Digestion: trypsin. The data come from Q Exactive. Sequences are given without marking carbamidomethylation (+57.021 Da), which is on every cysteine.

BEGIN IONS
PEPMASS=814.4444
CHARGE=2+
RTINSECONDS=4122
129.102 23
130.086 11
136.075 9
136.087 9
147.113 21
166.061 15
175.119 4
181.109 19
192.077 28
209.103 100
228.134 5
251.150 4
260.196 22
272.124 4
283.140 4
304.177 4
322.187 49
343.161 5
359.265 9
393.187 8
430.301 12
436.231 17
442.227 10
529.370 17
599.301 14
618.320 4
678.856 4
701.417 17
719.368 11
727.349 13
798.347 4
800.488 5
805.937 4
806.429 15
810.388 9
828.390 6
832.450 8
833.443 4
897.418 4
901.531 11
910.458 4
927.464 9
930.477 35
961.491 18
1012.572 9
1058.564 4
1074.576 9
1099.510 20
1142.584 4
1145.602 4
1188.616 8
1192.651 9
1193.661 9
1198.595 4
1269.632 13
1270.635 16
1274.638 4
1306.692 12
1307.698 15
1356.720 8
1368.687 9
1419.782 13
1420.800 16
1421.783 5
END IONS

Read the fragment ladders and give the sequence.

The precursor at m/z 814.4444, charge 2+, has a neutral mass of 1626.874 Da.

Start at 19.018 (water plus a proton) and follow the y series from the C-terminus:
y1 147.113: +128.095 = K
y2 260.196: +113.083 = L/I
y3 359.265: +99.069 = V
y4 430.301: +71.036 = A
y5 529.370: +99.069 = V
y7 701.417: +172.047 = tentatively D + G, order unknown
y8 800.488: +99.071 = V
y9 901.531: +101.043 = T
y11 1192.651: +291.120 = tentatively Q + Y, order unknown
y12 1306.692: +114.041 = N
y13 1419.782: +113.090 = L/I
From the final y ion to the whole peptide (MH+): 208.10 = tentatively A + H, order unknown

b ions in order from the N-terminus, measured from a proton (1.007):
b2 209.103: +208.096 = tentatively A + H, order unknown
b3 322.187: +113.084 = L/I
b4 436.231: +114.044 = N
b5 599.301: +163.070 = Y
b6 727.349: +128.048 = Q
b7 828.390: +101.041 = T
b8 927.464: +99.074 = V
b10 1099.510: +172.046 = tentatively D + G, order unknown
b11 1198.595: +99.085 = V
b12 1269.632: +71.037 = A
b13 1368.687: +99.055 = V
Step from the final b ion to the whole peptide (MH+ - H2O): 241.18 = tentatively K + L/I, order unknown

Combined: [gap 208.096]LNYQTV[gap 172.046]VAVLK. These steps give only the mass of each gap. Each L may be isoleucine.

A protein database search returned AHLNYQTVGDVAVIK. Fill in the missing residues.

208.096 = AH (calculated 208.096)
172.046 = GD (calculated 172.048)
Total: 1626.873 Da calculated, 1626.874 Da from the precursor.

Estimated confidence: very strong, 99%
Interpreted peaks: 129.102: y1-H2O, 130.086: y1-NH3, 136.075: immonium Y, 147.113: y1, 181.109: a2, 209.103: b2, 228.134: LN internal, 251.150: HL internal, 260.196: y2, 272.124: VGD internal, 304.177: b3-H2O, 322.187: b3, 343.161: GDVA internal, 359.265: y3, 430.301: y4, 436.231: b4, 529.370: y5, 599.301: b5, 701.417: y7, 727.349: b6, 800.488: y8, 805.937: parent-NH3²⁺, 810.388: b7-H2O, 828.390: b7, 901.531: y9, 927.464: b8, 1012.572: y10-NH3, 1099.510: b10, 1192.651: y11, 1193.661: y11 iso1, 1198.595: b11, 1269.632: b12, 1270.635: b12 iso1, 1306.692: y12, 1307.698: y12 iso1, 1368.687: b13, 1419.782: y13